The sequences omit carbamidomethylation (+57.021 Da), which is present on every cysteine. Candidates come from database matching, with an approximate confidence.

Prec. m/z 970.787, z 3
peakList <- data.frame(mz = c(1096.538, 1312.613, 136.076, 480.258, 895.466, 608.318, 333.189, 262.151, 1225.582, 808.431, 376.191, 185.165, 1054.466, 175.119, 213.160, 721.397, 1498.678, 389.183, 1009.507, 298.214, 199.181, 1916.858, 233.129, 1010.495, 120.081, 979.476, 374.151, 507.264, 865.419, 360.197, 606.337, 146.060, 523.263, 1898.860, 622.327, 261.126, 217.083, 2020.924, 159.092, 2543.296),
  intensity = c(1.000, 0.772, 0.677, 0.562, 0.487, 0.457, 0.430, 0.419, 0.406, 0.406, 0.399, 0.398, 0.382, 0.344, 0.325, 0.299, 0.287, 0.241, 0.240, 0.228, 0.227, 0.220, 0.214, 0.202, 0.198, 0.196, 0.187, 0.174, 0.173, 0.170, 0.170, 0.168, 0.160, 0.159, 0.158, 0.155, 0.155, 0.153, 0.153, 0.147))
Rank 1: VLM(diox)FVCVNPASYNASESNSSLQFASR
Conf.: 90%
PTMs: dioxidation on M3
Elemental formula: C124H192N34O43S2
Calculated mass: 2909.3324 Da
Explained intensity: 70%
Cleavages seen: 16 of 25
Precursor neutral mass: 2909.339 Da
Peak assignments: {"imm. F": 120.081, "imm. Y": 136.076, "y1": 175.119, "a2": 185.165, "b2": 213.160, "SE internal": 217.083, "y2": 262.151, "y3": 333.189, "CVN internal": 374.151, "b3": 376.191, "y4": 480.258, "b4": 523.263, "y5": 608.318, "b5": 622.327, "y6": 721.397, "y7": 808.431, "y8": 895.466, "y9": 1009.507, "y10": 1096.538, "y11": 1225.582, "y12": 1312.613, "y18-17": 1898.860}

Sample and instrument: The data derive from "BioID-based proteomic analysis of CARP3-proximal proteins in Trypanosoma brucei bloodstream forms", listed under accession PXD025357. Origin (species): Trypanosoma brucei. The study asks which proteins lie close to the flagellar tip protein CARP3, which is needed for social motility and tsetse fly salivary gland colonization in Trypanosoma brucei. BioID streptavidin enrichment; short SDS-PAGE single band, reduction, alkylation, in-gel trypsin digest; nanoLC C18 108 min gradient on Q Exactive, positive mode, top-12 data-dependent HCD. Recorded for this sample: material: cells; time: bloodstream form. Peptides were produced with trypsin as the protease. Source instrument: Q Exactive. These are deconvoluted peaks, so an ion of higher charge, the precursor included, can appear at its 1+ m/z.